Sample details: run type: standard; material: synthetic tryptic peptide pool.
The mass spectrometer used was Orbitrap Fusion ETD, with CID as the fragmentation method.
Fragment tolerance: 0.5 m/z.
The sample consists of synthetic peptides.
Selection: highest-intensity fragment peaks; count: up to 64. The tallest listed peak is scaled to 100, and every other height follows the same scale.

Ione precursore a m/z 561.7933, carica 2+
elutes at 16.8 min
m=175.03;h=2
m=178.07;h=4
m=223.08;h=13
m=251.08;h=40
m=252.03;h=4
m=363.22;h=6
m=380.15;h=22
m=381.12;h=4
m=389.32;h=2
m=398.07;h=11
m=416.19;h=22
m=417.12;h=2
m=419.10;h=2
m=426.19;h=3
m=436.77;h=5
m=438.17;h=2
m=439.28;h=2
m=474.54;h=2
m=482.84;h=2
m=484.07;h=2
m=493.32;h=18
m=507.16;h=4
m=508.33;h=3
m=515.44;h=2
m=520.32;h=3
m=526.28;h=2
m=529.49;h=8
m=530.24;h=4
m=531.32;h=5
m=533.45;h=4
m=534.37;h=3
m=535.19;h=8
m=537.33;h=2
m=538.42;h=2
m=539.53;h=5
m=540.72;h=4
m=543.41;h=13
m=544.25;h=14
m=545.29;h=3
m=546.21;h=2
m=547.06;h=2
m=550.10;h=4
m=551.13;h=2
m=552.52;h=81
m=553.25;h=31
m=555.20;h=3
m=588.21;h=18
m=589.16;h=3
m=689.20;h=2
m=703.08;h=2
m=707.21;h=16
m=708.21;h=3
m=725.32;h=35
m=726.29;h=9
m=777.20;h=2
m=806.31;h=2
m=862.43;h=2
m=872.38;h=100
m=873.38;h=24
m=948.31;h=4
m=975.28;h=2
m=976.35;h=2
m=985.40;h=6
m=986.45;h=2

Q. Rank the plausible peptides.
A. HLFHGDVAAR [confident]

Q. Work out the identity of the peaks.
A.
| m/z | ion |
|---|---|
| 175.03 | y1 |
| 416.19 | y4 |
| 531.32 | y5 |
| 588.21 | y6 |
| 725.32 | y7 |
| 363.22 | y7 2+ |
| 872.38 | y8 |
| 436.77 | y8 2+ |
| 985.40 | y9 |
| 493.32 | y9 2+ |
| 251.08 | b2 |
| 398.07 | b3 |
| 535.19 | b4 |
| 707.21 | b6 |
| 806.31 | b7 |
| 948.31 | b9 |
| 380.15 | b3-H2O |
| 689.20 | b6-H2O |
| 223.08 | a2 |
| 507.16 | a4 |
| 552.52 | p-H2O 2+ |
| 417.12 | y4 13C |
| 589.16 | y6 13C |
| 726.29 | y7 13C |
| 873.38 | y8 13C |
| 986.45 | y9 13C |